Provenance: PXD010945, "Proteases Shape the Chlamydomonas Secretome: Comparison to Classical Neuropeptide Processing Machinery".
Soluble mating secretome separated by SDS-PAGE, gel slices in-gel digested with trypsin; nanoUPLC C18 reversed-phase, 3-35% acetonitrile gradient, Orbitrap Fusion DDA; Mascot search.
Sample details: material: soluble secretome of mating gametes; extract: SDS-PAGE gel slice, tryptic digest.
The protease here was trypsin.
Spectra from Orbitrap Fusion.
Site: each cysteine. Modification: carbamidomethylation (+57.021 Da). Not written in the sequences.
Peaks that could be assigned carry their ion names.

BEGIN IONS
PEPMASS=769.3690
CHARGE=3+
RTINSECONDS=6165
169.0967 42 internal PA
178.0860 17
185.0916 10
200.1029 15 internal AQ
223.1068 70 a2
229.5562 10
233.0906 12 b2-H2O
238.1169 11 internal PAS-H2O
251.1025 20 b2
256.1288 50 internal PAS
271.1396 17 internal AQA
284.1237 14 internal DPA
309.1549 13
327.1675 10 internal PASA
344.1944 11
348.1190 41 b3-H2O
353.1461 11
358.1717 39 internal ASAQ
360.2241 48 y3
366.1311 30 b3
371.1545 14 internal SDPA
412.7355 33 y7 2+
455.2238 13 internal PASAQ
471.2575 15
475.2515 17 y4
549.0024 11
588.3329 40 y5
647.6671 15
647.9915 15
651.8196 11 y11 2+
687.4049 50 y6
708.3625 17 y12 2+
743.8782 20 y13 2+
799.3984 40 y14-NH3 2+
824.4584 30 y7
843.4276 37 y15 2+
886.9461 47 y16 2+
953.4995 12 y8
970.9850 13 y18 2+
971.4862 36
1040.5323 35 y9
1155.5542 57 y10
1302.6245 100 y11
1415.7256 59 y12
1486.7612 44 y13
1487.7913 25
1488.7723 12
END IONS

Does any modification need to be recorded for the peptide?
No modifications to list.

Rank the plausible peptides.
1. YSDPASAQALFDSEHVIDNVK - 99%

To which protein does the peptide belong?
Uncharacterized protein (CHLRE_10g428200v5, A8IBU6), residues 99 to 119.

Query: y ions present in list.
y3, y4, y5, y6, y7, y8, y9, y10, y11, y12, y13, y15, y16 and y18.

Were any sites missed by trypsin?
It has none.

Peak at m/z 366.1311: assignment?
That's b3 at m/z 366.1311, in other words the first 3 residues (YSD), charge 1+.